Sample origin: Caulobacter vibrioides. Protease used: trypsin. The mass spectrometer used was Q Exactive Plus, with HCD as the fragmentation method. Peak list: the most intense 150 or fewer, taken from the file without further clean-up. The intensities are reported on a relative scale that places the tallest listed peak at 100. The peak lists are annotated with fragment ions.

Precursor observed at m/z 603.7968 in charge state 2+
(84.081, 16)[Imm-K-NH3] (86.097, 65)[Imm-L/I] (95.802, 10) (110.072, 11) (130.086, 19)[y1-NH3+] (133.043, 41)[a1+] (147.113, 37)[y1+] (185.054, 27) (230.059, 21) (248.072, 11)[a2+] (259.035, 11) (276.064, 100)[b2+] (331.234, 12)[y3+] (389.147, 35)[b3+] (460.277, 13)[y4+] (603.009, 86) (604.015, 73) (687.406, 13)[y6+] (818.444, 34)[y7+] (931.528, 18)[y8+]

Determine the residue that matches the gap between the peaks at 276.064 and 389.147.
A residue mass of 113.084, that of leucine or isoleucine (L/I), matches the observed gap of 113.083.

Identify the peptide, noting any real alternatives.
C[+57.0215]DLMNLEAIK
Estimated confidence: confident, 99%

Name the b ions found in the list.
b2 and b3.